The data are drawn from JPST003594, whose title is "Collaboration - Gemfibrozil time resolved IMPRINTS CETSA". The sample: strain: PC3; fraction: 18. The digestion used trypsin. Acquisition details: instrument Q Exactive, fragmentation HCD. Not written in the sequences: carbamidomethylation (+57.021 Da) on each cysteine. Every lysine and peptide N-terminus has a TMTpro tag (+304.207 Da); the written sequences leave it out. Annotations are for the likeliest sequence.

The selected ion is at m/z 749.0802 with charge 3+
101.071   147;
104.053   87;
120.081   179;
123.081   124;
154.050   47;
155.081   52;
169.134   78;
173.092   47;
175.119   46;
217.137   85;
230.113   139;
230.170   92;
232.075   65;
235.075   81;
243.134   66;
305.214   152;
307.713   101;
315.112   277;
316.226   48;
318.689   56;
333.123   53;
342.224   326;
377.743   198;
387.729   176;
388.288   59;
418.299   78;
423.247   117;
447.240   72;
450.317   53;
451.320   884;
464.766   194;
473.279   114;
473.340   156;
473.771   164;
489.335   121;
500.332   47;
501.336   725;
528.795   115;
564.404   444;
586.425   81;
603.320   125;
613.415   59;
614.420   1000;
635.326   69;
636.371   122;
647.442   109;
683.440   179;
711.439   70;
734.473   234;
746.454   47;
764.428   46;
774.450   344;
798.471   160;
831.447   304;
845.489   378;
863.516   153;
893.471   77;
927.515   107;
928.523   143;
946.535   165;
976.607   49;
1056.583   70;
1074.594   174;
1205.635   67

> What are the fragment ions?
101.071: immonium Q, 104.053: immonium M, 155.081: int(AT-H2O), 173.092: int(AT), 230.113: int(TQ), 232.075: int(CA), 235.075: int(SM[Oxidation]), 243.134: int(LE), 305.214: intact tag, 315.112: int(CAT-H2O), 333.123: int(CAT), 451.320: y1, 473.340: a2, 501.336: b2, 564.404: y2, 586.425: a3, 614.420: b3, 647.442: y3-CH4SO, 711.439: y3, 734.473: y4-CH4SO, 746.454: a4, 774.450: b4, 798.471: y4, 845.489: b5, 863.516: y5-CH4SO, 927.515: y5, 928.523: b6-H2O, 946.535: b6, 1056.583: b7-H2O, 1074.594: b7, 1205.635: b8

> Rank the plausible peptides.
PVICATQMLESM[Oxidation]IK
Confidence: 0.99